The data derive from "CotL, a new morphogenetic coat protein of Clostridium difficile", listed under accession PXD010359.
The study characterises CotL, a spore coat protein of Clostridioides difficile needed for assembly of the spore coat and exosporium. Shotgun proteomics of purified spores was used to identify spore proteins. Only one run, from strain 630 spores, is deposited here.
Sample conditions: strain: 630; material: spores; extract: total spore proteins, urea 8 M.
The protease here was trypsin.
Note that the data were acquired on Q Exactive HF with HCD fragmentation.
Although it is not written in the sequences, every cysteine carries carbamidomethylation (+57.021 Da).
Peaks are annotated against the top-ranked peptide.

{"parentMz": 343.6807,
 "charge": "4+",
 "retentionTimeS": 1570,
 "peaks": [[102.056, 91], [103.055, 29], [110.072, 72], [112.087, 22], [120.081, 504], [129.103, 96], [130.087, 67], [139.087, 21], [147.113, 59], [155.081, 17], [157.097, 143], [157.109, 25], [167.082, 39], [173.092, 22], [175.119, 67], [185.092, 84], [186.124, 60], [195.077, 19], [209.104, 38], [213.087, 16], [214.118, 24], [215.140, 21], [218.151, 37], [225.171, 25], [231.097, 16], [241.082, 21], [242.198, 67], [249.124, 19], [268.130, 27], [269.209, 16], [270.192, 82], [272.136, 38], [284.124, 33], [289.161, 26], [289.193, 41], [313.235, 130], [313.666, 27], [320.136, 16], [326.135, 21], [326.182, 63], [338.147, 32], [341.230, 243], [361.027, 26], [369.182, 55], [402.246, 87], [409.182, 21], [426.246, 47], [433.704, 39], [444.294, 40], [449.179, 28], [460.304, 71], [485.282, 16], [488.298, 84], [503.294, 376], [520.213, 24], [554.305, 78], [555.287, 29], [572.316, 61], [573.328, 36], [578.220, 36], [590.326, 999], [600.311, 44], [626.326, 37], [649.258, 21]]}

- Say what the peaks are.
  147.113: y1 +K; 218.151: y2 +A; 426.246: y4 +HA; 555.287: y5 +E; 626.326: y6 +A; 313.666: y6++; 270.192: b2 +RI; 341.230: b3 +A; 488.298: b4 +F; 129.103: y1-H2O; 130.087: y1-NH3; 369.182: y7-H2O++; 433.704: y8-H2O++; 600.311: b5-NH3; 242.198: a2; 313.235: a3; 460.304: a4; 320.136: AEH-H2O internal; 338.147: AEH internal; 409.182: AEHA internal; 102.056: E immonium; 110.072: H immonium; 112.087: R-NH3 immonium; 120.081: F immonium

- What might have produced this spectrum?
    RIAFEEAEHAAK, 0.99

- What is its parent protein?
  Rubrerythrin (CD630_15240, Q18C45), residues 96 to 107.